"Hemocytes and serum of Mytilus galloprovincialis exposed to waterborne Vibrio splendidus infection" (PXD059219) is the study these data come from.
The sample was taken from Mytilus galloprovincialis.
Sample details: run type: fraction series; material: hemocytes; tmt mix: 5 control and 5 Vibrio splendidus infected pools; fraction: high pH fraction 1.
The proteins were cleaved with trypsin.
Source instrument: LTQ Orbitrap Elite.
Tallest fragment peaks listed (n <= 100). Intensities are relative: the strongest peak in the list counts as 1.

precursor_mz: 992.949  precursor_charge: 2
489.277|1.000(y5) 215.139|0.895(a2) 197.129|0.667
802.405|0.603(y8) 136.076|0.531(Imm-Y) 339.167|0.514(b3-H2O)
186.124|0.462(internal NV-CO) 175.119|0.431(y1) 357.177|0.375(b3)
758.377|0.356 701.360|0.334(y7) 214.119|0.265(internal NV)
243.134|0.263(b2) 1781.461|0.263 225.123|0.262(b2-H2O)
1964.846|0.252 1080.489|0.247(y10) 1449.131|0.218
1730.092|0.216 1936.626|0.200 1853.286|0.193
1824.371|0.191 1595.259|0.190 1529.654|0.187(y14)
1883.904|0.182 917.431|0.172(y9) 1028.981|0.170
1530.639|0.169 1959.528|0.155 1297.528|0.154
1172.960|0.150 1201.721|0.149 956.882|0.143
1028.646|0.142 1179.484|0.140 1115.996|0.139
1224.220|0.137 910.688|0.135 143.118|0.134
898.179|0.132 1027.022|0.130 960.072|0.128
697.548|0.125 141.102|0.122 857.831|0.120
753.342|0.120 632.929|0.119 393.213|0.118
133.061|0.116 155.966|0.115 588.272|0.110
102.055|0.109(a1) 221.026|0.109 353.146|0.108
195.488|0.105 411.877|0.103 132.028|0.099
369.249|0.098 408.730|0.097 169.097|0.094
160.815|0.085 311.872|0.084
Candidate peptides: {"EINVYGNDYDTPDGTGVR": 0.50, "ELNVYGNDYDTPDGTGVR": 0.50}
Neutral mass: 1983.883 Da